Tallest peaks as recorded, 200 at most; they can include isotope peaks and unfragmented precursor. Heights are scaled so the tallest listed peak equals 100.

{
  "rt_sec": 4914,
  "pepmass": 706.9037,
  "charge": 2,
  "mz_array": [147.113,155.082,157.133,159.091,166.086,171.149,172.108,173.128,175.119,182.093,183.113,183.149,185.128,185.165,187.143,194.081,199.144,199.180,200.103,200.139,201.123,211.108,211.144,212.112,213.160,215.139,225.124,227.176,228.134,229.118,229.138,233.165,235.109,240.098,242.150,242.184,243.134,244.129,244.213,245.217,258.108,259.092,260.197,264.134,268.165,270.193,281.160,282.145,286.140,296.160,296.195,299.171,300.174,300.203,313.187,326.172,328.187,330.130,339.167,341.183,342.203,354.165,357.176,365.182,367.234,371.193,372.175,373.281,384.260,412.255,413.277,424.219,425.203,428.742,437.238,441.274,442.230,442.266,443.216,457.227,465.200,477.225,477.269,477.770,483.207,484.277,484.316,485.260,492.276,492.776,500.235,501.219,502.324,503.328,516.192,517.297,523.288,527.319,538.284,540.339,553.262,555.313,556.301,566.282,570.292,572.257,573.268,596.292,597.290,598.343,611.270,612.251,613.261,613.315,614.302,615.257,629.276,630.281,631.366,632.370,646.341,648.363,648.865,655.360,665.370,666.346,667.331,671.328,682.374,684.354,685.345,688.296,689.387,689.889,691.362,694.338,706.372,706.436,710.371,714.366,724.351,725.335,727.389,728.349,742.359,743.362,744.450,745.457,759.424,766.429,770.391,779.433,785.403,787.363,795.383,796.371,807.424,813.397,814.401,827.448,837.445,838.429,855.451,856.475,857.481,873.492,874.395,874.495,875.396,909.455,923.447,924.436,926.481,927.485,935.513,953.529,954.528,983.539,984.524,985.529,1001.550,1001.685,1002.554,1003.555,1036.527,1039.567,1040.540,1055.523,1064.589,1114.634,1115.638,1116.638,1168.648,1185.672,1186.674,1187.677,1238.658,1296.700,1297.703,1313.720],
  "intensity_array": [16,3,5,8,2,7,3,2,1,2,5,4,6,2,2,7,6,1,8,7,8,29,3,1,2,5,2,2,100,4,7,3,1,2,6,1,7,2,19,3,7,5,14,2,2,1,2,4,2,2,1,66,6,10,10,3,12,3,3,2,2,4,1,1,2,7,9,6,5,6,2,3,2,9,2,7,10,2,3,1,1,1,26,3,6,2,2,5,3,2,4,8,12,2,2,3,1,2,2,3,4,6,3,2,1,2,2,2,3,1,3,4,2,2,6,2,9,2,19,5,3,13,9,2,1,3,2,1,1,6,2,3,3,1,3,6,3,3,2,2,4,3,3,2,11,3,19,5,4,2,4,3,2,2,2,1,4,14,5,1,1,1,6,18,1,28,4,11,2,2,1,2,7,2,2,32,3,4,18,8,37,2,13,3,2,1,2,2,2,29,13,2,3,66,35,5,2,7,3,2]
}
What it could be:
1. VQALQEIEEIIK (0.99)
PTMs: none
Calculated mass: 1411.7922 Da
Error: +0.4 ppm
Share of listed intensity explained: 61%
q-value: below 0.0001
Protein's organism: Entamoeba histolytica
Precursor neutral mass: 1411.793 Da
Residues whose order the peaks leave open: none
Fragment annotation:
  147.113 y1
  157.133 int AL-CO
  172.108 int QA-CO
  185.128 int AL
  199.180 int II-CO
  200.103 int QA
  200.139 a2
  211.108 b2-NH3
  212.112 b2-NH3 13C
  215.139 int EI-CO
  225.124 int EI-H2O
  227.176 int II
  228.134 b2
  229.138 b2 13C
  240.098 int QE-H2O
  242.150 int LQ
  242.184 y2-H2O
  243.134 int EI
  258.108 int QE
  259.092 int EE
  260.197 y2
  281.160 b3-H2O
  282.145 b3-NH3
  299.171 b3
  300.174 b3 13C
  313.187 int QAL
  354.165 int EIE-H2O
  371.193 int LQE
  372.175 int EIE
  373.281 y3
  384.260 a4
  412.255 b4
  442.230 int ALQE
  484.277 int LQEI
  484.316 y4-H2O
  485.260 int IEEI
  492.276 y8-H2O^2
  492.776 y8-H2O^2 13C
  500.235 int QEIE
  501.219 int EIEE
  502.324 y4
  503.328 y4 13C
  523.288 b5-NH3
  631.366 y5
  632.370 y5 13C
  648.363 y11-H2O^2
  648.865 y11-H2O^2 13C
  744.450 y6
  745.457 y6 13C
  873.492 y7
  874.495 y7 13C
  983.539 y8-H2O
  984.524 y8-NH3
  985.529 y8-NH3 13C
  1001.550 y8
  1002.554 y8 13C
  1003.555 y8 13C2
  1114.634 y9
  1115.638 y9 13C
  1116.638 y9 13C2
  1168.648 y10-NH3
  1185.672 y10
  1186.674 y10 13C
  1187.677 y10 13C2
  1296.700 y11-NH3
  1297.703 y11-NH3 13C
  1313.720 y11

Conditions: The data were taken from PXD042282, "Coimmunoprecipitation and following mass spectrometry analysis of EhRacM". Species sampled: Entamoeba histolytica HM-1:IMSS. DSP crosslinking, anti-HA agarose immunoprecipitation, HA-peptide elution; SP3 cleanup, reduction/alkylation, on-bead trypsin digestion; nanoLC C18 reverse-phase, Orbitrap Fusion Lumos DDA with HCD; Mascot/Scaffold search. Conditions of this sample: strain: HM-1:IMSS; material: trophozoites; genotype: empty vector (pEhEx-HA mock); treatment: DSP crosslinking; medium: BIS medium; extract: anti-HA co-immunoprecipitation eluate. Protein digestion was performed with trypsin. For these measurements the instrument was Orbitrap Fusion Lumos.